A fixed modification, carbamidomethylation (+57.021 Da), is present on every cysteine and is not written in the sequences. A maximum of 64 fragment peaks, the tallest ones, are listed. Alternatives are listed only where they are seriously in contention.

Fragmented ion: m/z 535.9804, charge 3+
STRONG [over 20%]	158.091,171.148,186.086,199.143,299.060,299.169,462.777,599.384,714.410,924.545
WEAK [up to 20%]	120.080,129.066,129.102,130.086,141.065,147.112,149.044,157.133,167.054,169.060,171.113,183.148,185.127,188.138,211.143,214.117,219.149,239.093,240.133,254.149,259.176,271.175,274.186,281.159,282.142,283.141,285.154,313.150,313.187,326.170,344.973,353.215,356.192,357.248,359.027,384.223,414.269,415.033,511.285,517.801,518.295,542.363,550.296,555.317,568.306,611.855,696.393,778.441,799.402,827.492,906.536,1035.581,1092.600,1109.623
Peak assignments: {"147.112": "y1", "357.248": "y3", "414.269": "y4", "542.363": "y5", "599.384": "y6", "714.410": "y7", "827.492": "y8", "924.545": "y9", "462.777": "y9++", "1109.623": "y11", "555.317": "y11++", "611.855": "y12++", "199.143": "b2", "313.187": "b3", "384.223": "b4", "129.102": "y1-H2O", "130.086": "y1-NH3", "696.393": "y7-H2O", "906.536": "y9-H2O", "1035.581": "y10-NH3", "517.801": "y10-H2O++", "518.295": "y10-NH3++", "1092.600": "y11-NH3", "171.148": "a2", "157.133": "int. AI-CO", "158.091": "int. NA-CO", "171.113": "int. IG", "183.148": "int. PI-CO", "185.127": "int. AI", "186.086": "int. NA", "211.143": "int. PI", "214.117": "int. VN", "285.154": "int. VNA", "299.169": "int. NAI", "326.170": "int. PID", "356.192": "int. NAIG", "511.285": "int. PIDGK", "568.306": "int. PIDGKG"}
Rank 1: VVNAIGQPIDGKGPIK
Match confidence: 99%
Other contenders: none close
Modifications: none
Chemical formula: C72H124N20O21
Theoretical neutral mass: 1604.9250 Da
Intensity explained: 79%
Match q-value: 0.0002
Observed mass: 1604.919 Da

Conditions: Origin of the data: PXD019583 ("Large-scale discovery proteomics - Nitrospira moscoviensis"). Derived from Nitrospira moscoviensis. Experimental condition: run type: fraction series; strain: M-1; genome: NZ_CP011801.1; material: cells; medium: NOB mineral salts medium with nitrite; setting: membrane bioreactor, steady state; extract: soluble protein fraction, high pH reversed-phase fractionated; fraction: high pH fraction 5. Proteins were subjected to digestion with trypsin. Measured on Q Exactive.